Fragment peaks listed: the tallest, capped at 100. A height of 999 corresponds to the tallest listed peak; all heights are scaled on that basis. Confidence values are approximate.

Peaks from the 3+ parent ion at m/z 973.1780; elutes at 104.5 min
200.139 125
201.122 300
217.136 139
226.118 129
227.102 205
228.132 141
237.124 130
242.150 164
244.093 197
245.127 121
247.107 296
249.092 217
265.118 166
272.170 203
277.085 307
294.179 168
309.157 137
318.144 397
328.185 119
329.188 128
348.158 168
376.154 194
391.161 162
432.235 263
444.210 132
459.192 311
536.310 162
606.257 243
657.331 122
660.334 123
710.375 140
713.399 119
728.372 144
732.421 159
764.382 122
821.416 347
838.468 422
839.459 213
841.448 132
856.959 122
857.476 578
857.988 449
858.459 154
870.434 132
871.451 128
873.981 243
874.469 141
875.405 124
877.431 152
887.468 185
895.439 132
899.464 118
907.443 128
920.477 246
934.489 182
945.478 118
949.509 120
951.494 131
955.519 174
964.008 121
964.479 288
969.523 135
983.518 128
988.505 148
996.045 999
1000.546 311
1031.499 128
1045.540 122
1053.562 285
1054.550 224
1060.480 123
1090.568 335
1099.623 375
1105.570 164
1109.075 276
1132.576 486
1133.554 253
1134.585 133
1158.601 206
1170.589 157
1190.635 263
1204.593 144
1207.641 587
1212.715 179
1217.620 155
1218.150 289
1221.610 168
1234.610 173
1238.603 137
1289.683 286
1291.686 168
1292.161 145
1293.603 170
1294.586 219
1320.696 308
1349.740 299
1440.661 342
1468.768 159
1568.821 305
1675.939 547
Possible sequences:
1. YTAFSLQDPFAPTQHLVLNLLDAWR as its M+1 isotope (prob. 85%)
2. YTAFSLQ(deam)DPFAPTQHLVLNLLDAWR (prob. 5%)
Mods: none | Backbone bonds with an ion: 11 of 24 | Organism: Homo sapiens | Neutral mass: 2916.512 Da (M+1 peak)
Peak assignments for the first candidate: 996.05 (y17++), 1675.94 (y14+), 838.47 (y14++), 318.14 (b3-H2O+), 1099.62 (y9+), 1000.55 (y8+), 247.11 (b2-H2O+), 1053.56 (y18++), 1109.08 (y19-NH3++), 432.24 (y3+), 873.98 (y15++), 887.47 (y7+), 1212.72 (y10+), 1234.61 (b22-NH3++), 265.12 (b2+), 444.21 (int SLQD), 870.43 (y7-NH3+), 237.12 (a2+), 983.52 (y8-NH3+), 660.33 (y5+)

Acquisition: The sample was taken from Homo sapiens. Conditions of this sample: material: cells; extract: anti-Flag immunoprecipitation. Protease: trypsin. Instrument: Q Exactive HF; fragmentation: HCD.